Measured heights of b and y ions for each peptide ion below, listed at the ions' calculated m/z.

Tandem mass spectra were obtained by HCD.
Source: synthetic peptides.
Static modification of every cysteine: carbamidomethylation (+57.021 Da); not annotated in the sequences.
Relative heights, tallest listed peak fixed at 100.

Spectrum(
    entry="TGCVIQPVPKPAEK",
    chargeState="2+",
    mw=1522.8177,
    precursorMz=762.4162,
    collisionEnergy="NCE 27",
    productMz=[1205.7252, 1106.6569, 993.5728, 865.5142, 855.4393, 683.3816, 669.3930, 659.3181, 531.2595, 444.2453, 418.1755, 319.1071, 276.1554, 147.1128],
    height=[10, 35, 12, 100, 12, 9, 44, 18, 24, 18, 32, 26, 4, 7],
    label=["y11", "y10", "y9", "y8", "b8", "y12++", "y6", "b6", "b5", "y4", "b4", "b3", "y2", "y1"]
)

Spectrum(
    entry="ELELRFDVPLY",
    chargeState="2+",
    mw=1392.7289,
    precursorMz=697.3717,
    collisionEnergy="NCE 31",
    productMz=[1212.6624, 1151.6095, 1022.5670, 1002.5255, 909.4828, 903.4570, 641.3617, 606.8348, 550.2928, 501.7664, 491.2864, 452.2322, 392.2180, 372.1765, 295.1652, 243.1339, 182.0812],
    height=[16, 6, 2, 100, 2, 65, 3, 1, 13, 4, 3, 3, 54, 2, 19, 7, 21],
    label=["b10", "y9", "y8", "b8", "y7", "b7", "b5", "b10++", "b9++", "b8++", "y4", "b7++", "y3", "b3", "y2", "b2", "y1"]
)

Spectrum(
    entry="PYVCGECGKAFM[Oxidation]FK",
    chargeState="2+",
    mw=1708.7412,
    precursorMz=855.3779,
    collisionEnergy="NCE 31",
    productMz=[1612.6957, 1449.6323, 1416.5745, 1350.5640, 1269.5391, 1190.5333, 1133.5118, 1122.4707, 1051.4336, 1004.4692, 923.3386, 866.3171, 844.4386, 806.8515, 787.4171, 725.3198, 708.7909, 706.2865, 675.7856, 659.3221, 635.2732, 595.7703, 588.2850, 577.2439, 520.2224, 441.2166, 360.1918, 294.1812, 261.1234, 147.1128],
    height=[2, 11, 1, 24, 6, 18, 4, 3, 5, 9, 1, 4, 7, 12, 2, 20, 1, 8, 15, 13, 2, 2, 7, 2, 11, 8, 31, 16, 100, 6],
    label=["y13", "y12", "b12", "y11", "b11", "y10", "y9", "b10", "b9", "y8", "b8", "b7", "y7", "y13++", "y6", "y12++", "b12++", "b6", "y11++", "y5", "b11++", "y10++", "y4", "b5", "b4", "y3", "b3", "y2", "b2", "y1"]
)

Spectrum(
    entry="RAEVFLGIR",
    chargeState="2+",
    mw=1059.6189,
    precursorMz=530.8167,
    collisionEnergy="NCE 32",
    productMz=[904.5251, 886.5145, 833.4880, 773.4304, 716.4090, 704.4454, 605.3770, 603.3250, 458.3085, 456.2565, 387.2189, 358.7081, 357.1881, 345.2245, 288.2030, 228.1455, 175.1190],
    height=[55, 42, 26, 74, 29, 35, 13, 28, 8, 10, 7, 5, 24, 7, 3, 6, 100],
    label=["y8", "b8", "y7", "b7", "b6", "y6", "y5", "b5", "y4", "b4", "b7++", "b6++", "b3", "y3", "y2", "b2", "y1"]
)

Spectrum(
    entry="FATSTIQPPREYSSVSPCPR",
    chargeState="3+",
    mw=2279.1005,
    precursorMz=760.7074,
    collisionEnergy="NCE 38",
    productMz=[1181.5255, 1067.0233, 1053.5017, 1052.4829, 1031.5048, 980.9809, 937.4649, 889.4196, 886.9410, 830.3990, 802.3876, 766.3698, 717.8433, 715.3556, 669.3170, 616.2872, 529.2551, 320.1605, 272.1717, 219.1128, 175.1190],
    height=[4, 17, 4, 8, 46, 32, 30, 8, 35, 30, 3, 100, 15, 7, 7, 14, 17, 9, 8, 35, 11],
    label=["y10", "y19++", "b19++", "y9", "y18++", "y17++", "y16++", "y8", "y15++", "y14++", "y7", "y13++", "y12++", "y6", "y11++", "y5", "y4", "b3", "y2", "b2", "y1"]
)

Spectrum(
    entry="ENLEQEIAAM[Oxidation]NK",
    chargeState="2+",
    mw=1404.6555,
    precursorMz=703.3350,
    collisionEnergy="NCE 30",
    productMz=[1162.5773, 1049.4932, 998.4789, 920.4506, 792.3920, 743.3206, 663.3494, 614.2780, 550.2654, 479.2282, 460.7289, 408.1911, 357.1768, 261.1557, 244.0928, 147.1128],
    height=[20, 49, 1, 59, 56, 9, 58, 6, 100, 50, 4, 30, 32, 22, 75, 5],
    label=["y10", "y9", "b9", "y8", "y7", "b6", "y6", "b5", "y5", "y4", "y8++", "y3", "b3", "y2", "b2", "y1"]
)

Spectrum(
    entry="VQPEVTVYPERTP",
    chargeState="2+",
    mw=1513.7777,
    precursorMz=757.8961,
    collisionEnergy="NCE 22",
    productMz=[1287.6580, 1061.5626, 962.4942, 916.4775, 861.4465, 762.3781, 753.4141, 708.3619, 700.3644, 654.3457, 644.3326, 599.3148, 553.2980, 454.2296, 228.1343],
    height=[22, 3, 8, 3, 3, 16, 4, 2, 3, 2, 100, 13, 4, 2, 27],
    label=["y11", "y9", "y8", "b8", "y7", "y6", "b7", "y12++", "b12++", "b6", "y11++", "y5", "b5", "b4", "b2"]
)

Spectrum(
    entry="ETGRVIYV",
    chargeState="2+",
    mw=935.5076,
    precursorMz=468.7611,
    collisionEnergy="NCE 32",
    productMz=[819.4359, 807.4723, 706.4246, 656.3726, 543.2885, 444.2201, 281.1496, 272.1479, 231.0975, 118.0863],
    height=[39, 17, 43, 100, 38, 21, 75, 3, 3, 62],
    label=["b7", "y7", "y6", "b6", "b5", "b4", "y2", "b5++", "b2", "y1"]
)

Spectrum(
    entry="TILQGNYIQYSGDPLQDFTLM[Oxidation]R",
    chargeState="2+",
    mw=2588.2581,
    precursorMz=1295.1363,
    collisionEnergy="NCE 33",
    productMz=[1799.8633, 1686.7792, 1558.7206, 1395.6573, 1308.6252, 1251.6038, 1244.6124, 1136.5769, 1031.5520, 926.4400, 903.4935, 798.3815, 790.4094, 683.3545, 536.2861, 513.3031, 456.2816, 435.2384, 328.2231, 322.1544, 215.1390, 175.1190],
    height=[4, 12, 23, 27, 17, 6, 27, 100, 4, 15, 4, 23, 27, 38, 19, 4, 10, 10, 19, 15, 62, 25],
    label=["y15", "y14", "y13", "y12", "y11", "y10", "y21++", "y9", "b9", "y7", "b8", "y6", "b7", "y5", "y4", "b5", "b4", "y3", "b3", "y2", "b2", "y1"]
)

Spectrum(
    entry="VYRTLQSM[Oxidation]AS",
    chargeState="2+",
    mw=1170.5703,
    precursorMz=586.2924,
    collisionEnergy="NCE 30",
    productMz=[995.4979, 909.4459, 848.4625, 761.4304, 633.3719, 520.2878, 498.2526, 424.7349, 419.2401, 411.1544, 324.1224, 177.0870, 106.0499],
    height=[42, 13, 43, 100, 23, 10, 28, 18, 16, 17, 13, 27, 8],
    label=["b8", "y8", "b7", "b6", "b5", "b4", "b8++", "b7++", "b3", "y4", "y3", "y2", "y1"]
)